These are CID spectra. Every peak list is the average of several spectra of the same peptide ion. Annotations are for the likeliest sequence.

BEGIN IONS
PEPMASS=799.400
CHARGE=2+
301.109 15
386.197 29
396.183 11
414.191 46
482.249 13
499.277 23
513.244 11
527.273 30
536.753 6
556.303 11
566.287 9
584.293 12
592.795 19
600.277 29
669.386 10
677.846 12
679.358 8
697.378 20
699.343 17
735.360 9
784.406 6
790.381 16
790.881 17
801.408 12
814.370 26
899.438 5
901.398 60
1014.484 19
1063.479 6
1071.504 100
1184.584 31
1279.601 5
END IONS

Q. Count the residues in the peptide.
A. 17 residues long.

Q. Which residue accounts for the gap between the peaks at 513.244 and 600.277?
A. The gap amounts to 87.033; the matching residue is serine (S) at residue mass 87.032.

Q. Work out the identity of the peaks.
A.
  513.244 y5
  600.277 y6 +S
  699.343 y7 +V
  814.370 y8 +D
  901.398 y9 +S
  1014.484 y10 +L
  1071.504 y11 +G
  1184.584 y12 +I
  592.795 y12(2+)
  677.846 y14(2+) +GL
  735.360 y15(2+) +D
  301.109 b4
  414.191 b5 +L
  527.273 b6 +I
  584.293 b7 +G
  697.378 b8 +L
  784.406 b9 +S
  899.438 b10 +D
  1279.601 b14
  396.183 b5-H2O
  566.287 b7-H2O
  386.197 a5
  499.277 a6
  556.303 a7
  669.386 a8
  790.381 parent-H2O(2+)
  790.881 parent-NH3(2+)

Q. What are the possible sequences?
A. GADGLIGLSDVSGHGSR
Confidence: secure
Alternatives: none

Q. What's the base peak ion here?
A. The ion observed at m/z 1071.504 is y11. It represents the last 11 residues (GLSDVSGHGSR), charge 1+.